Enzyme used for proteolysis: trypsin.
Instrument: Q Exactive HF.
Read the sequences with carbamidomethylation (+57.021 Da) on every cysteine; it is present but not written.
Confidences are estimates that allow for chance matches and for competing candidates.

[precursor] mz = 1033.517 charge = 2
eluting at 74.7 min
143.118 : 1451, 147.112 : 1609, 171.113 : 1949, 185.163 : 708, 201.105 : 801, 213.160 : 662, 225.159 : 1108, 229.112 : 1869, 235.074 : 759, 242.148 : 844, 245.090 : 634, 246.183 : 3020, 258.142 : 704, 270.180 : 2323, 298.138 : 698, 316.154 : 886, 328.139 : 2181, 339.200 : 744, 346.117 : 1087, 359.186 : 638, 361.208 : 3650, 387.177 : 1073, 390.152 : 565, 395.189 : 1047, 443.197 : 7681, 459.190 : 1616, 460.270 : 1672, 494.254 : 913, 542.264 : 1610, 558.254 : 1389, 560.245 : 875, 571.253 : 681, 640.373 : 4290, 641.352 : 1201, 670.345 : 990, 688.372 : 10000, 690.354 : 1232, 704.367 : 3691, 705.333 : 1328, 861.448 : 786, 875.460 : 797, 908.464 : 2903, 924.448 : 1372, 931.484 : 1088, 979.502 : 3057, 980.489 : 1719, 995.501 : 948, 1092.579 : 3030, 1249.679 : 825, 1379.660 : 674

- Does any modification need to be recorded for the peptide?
  Yes, report oxidation on M6.

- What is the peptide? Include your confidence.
  GLVESM[Oxidation]ANGVLAGYPMVDVK
Conf.: almost certain, 99%
Other contenders: none

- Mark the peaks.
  [(143.118, "a2"), (147.112, "y1"), (171.113, "b2"), (246.183, "y2"), (270.180, "b3"), (361.208, "y3"), (443.197, "PMVD internal"), (460.270, "y4"), (542.264, "PMVDV internal"), (688.372, "y6"), (908.464, "y8"), (979.502, "y9"), (1092.579, "y10")]

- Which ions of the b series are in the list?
  b2 and b3.

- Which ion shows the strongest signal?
  Identity of m/z 688.372: y6 - the last 6 residues (PMVDVK), charge 1+.

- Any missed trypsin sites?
  No missed sites.

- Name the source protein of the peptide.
  Elongation factor G (fusA, Q04MH7, Streptococcus pneumoniae), residues 543 to 562.